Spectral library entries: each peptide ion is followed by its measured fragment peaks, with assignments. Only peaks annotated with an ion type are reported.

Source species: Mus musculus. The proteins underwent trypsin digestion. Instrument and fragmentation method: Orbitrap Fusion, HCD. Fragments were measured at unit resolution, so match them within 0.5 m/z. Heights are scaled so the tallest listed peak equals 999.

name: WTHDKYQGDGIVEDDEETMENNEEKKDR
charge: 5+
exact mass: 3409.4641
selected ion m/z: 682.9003
159.1 (89) Imm-W, 175.1 (268) y1+, 418.3 (100) y3+, 517.0 (232) y8++, 546.3 (153) y4+, 581.5 (517) y9++, 594.9 (292) b10++, 647.0 (779) y10++
651.5 (697) b11++, 697.6 (999) y11++, 701.1 (378) b12++, 762.1 (580) y12++, 826.6 (234) y13++, 880.6 (313) b15++, 941.6 (202) y15++, 945.2 (154) b16++
1009.8 (65) b17++, 1016.5 (54) b8+, 1032.6 (87) y8+, 1131.4 (65) b9+, 1161.6 (101) y9+, 1162.6 (58) y9+ 13C, 1188.5 (50) b10+, 1301.7 (74) b11+
1302.5 (54) b11+ 13C
How sure: very high